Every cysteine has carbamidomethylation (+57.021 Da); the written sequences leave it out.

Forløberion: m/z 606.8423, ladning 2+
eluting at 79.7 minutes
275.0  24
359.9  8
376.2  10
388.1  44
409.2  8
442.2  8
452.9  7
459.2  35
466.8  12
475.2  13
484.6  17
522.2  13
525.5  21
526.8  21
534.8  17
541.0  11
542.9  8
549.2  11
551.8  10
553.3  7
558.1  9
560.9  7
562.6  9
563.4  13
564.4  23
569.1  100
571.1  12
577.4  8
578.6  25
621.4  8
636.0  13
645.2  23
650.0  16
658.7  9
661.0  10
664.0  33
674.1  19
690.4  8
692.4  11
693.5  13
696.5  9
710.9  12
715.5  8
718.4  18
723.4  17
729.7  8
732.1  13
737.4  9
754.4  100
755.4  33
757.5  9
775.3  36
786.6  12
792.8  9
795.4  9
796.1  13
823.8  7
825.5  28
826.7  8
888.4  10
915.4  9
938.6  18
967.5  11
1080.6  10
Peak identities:
* 754.4 = y7+
* 825.5 = y8+ +A
* 938.6 = y9+ +L
* 275.0 = b2+ +NC
* 388.1 = b3+ +L
* 459.2 = b4+ +A
* 967.5 = b9+
* 1080.6 = b10+ +I
* 737.4 = y7-NH3+
* 442.2 = b4-NH3+
* 755.4 = y7+ isotope
* 826.7 = y8+ isotope
Candidate: NCLAPLAKVIN
Confidence: very high
Mods: only the fixed ones
Elemental formula: C53H93N15O15S
Error: +0.3 ppm
Share of listed intensity explained: 30%
Backbone bonds with an ion: 5 of 10
Termini: one end was not made by the enzyme
Stretches of unproven order: N1-C2, P5-V9

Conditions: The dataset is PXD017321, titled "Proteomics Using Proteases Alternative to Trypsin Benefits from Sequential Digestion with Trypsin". In terms of species, the sample is from Schizosaccharomyces pombe OY26. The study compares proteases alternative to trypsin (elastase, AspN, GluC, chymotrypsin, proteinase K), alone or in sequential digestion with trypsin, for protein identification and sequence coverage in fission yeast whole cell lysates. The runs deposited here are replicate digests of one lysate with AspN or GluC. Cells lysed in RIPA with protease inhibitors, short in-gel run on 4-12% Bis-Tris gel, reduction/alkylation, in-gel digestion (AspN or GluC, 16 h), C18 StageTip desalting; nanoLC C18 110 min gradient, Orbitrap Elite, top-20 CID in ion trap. Sample conditions: strain: oy26; material: whole cell lysate; extract: in-gel digest with AspN. Proteins were subjected to digestion with Asp-N. Fragmentation: CID; instrument: LTQ Orbitrap Elite. Low-resolution MS/MS; allow 0.5 m/z on fragment masses.